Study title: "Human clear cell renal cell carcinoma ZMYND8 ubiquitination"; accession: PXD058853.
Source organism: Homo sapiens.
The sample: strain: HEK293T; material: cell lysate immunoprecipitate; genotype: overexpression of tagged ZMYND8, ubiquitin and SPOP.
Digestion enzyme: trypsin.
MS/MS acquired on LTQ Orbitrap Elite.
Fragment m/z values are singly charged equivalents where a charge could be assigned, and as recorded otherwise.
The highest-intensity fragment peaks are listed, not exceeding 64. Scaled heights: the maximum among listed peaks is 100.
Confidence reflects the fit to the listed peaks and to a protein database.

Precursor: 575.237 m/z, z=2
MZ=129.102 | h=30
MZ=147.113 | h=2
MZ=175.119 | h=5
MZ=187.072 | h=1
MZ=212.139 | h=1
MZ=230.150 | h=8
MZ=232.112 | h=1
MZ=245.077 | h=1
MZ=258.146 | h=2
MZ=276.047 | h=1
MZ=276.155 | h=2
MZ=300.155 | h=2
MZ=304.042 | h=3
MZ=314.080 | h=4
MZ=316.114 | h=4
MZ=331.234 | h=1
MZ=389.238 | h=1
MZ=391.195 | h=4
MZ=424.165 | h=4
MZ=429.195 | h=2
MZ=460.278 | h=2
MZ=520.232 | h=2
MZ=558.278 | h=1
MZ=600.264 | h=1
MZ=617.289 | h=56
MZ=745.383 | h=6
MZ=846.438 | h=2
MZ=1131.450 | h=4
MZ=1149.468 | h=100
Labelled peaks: 175.119 [y1], 391.195 [y3], 617.289 [y5], 245.077 [b2], 600.264 [y5-17], 1149.468 [precursor]
Call: DESSNEPESR (confidence 15%); or DESSNPEESR (confidence 10%)
Two adjacent residues could be the other way round.
Precursor neutral mass: 1148.459 Da